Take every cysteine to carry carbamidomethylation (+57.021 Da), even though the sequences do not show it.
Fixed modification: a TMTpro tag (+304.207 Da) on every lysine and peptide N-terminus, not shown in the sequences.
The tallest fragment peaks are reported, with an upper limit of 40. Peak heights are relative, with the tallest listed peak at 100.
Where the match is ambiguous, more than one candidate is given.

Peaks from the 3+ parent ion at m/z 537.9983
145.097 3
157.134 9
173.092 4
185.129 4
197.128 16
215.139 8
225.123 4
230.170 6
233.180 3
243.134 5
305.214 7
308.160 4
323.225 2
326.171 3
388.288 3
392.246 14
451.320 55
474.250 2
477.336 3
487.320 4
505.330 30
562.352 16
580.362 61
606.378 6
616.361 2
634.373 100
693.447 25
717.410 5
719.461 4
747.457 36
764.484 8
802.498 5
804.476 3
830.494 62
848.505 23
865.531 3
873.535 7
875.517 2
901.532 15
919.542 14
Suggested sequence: SIELTALEK
Est. probability: 0.99
Modified residues: only the fixed ones
Mass error: -0.6 ppm
Backbone bonds with an ion: 8 of 8
Observed mass: 1610.973 Da
Residues the ladder does not order: none
Peak labels:
145.097 3 internal-TA-CO
157.134 9 internal-AL-CO
173.092 4 internal-TA
185.129 4 internal-AL
197.128 16 internal-LT-H2O
215.139 8 internal-LT
225.123 4 internal-IE-H2O
230.170 6 ?
233.180 3 ?
243.134 5 internal-IE
305.214 7 cleaved tag
308.160 4 ?
323.225 2 ?
326.171 3 ?
388.288 3 ?
392.246 14 b1
451.320 55 y1
474.250 2 ?
477.336 3 a2
487.320 4 b2-H2O
505.330 30 b2
562.352 16 y2-H2O
580.362 61 y2
606.378 6 a3
616.361 2 b3-H2O
634.373 100 b3
693.447 25 y3
717.410 5 ?
719.461 4 a4
747.457 36 b4
764.484 8 y4
802.498 5 ?
804.476 3 ?
830.494 62 b5-H2O
848.505 23 b5
865.531 3 y5
873.535 7 ?
875.517 2 ?
901.532 15 b6-H2O
919.542 14 b6

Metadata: Sample: Python bivittatus. Experimental condition: material: heart ventricle tissue; mixed: pooled feeding timepoints (TMT multiplex). Proteins were digested with trypsin. For these measurements the instrument was Q Exactive HF-X. Fragments with a clear isotope pattern were recalculated as singly charged ions.